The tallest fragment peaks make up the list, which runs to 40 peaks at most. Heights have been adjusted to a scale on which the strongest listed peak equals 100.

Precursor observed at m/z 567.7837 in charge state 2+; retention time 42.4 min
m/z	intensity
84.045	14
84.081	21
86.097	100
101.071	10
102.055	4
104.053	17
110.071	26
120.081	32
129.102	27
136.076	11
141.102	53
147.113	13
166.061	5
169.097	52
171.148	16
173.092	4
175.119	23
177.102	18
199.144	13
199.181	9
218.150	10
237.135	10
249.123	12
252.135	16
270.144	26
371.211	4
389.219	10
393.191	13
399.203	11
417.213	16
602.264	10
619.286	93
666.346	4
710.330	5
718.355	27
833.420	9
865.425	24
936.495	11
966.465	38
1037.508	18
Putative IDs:
1. PATFVPESMR 0.99
Intensity explained: 61% | Bonds covered: 7 of 9 | Precursor neutral mass: 1133.553 Da | Residues whose order the peaks leave open: P6-E7, S8-M9
Labelled peaks: 175.119 = y1 +R, 393.191 = y3 +SM, 619.286 = y5 +PE, 718.355 = y6 +V, 865.425 = y7 +F, 966.465 = y8 +T, 1037.508 = y9 +A, 169.097 = b2 +PA, 270.144 = b3 +T, 417.213 = b4 +F, 602.264 = y5-NH3, 252.135 = b3-H2O, 399.203 = b4-H2O, 141.102 = a2, 389.219 = a4, 173.092 = internal AT, 249.123 = internal TF, 84.045 = imm(E-H2O), 102.055 = imm(E), 104.053 = imm(M), 120.081 = imm(F)

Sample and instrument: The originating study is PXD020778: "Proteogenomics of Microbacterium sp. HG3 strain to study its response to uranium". The origin of the sample is Microbacterium sp. Experimental condition: strain: HG3. The protein sample was treated with trypsin for digestion. The mass spectrometer used for acquisition was Q Exactive HF.